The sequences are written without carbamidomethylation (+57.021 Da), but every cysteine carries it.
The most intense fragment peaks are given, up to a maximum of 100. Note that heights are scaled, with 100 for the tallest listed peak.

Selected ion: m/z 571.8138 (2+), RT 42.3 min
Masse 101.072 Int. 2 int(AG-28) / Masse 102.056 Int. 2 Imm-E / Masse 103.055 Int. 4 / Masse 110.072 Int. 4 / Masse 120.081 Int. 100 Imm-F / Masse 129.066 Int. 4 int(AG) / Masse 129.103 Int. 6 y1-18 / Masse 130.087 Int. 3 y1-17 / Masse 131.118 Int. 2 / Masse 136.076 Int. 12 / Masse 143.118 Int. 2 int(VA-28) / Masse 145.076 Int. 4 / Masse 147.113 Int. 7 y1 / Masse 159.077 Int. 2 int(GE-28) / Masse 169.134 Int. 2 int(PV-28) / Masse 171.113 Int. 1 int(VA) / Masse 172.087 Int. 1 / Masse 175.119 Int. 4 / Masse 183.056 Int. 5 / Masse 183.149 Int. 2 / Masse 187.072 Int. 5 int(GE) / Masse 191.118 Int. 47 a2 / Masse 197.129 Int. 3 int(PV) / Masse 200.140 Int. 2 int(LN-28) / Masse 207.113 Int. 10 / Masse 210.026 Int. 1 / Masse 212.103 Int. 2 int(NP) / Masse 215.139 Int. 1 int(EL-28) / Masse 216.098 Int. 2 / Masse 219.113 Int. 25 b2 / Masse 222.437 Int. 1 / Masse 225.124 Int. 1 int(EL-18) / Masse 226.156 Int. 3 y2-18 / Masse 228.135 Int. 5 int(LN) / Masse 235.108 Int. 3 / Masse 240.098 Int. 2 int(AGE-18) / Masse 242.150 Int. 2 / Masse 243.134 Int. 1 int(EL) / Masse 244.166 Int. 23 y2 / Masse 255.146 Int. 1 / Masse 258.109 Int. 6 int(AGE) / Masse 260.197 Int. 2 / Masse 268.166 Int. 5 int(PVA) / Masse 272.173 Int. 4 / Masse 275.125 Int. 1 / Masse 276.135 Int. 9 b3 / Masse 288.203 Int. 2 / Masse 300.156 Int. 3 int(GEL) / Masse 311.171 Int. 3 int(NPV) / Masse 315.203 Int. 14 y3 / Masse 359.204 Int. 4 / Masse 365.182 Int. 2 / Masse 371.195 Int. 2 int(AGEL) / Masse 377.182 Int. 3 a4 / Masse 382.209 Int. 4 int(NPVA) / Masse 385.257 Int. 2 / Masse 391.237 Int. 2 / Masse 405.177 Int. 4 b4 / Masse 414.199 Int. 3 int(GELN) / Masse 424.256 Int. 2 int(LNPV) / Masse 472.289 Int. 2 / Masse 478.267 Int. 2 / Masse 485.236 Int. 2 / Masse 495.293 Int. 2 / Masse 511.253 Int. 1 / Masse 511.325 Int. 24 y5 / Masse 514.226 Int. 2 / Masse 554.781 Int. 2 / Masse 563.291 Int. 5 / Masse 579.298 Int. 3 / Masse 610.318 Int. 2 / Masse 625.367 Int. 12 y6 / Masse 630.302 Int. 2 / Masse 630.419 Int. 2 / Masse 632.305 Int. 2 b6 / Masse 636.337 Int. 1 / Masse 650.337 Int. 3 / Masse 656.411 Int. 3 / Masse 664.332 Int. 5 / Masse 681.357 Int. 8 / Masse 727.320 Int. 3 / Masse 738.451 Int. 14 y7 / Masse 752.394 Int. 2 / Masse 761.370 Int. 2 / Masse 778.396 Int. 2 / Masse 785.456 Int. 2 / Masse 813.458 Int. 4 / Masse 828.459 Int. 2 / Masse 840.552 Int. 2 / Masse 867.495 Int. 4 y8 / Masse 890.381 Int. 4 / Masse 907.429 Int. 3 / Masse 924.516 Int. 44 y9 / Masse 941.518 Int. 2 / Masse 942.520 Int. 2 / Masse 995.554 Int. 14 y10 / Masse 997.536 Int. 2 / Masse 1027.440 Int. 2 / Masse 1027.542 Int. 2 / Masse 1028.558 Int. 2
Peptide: FAGELNPVAPK, probability 99%
Monoisotopic mass: 1141.6132 Da
Mass error: -0.1 ppm
Share of listed intensity explained: 72%
Bonds covered: 9 of 10
Stretches of unproven order: P7-V8

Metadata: The biological material was derived from Homo sapiens. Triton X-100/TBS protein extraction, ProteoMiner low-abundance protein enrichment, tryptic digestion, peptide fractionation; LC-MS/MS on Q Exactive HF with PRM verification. Sample conditions: material: bladder tissue; method: LC-MS/MS, Q Exactive HF. The data were collected using HCD fragmentation.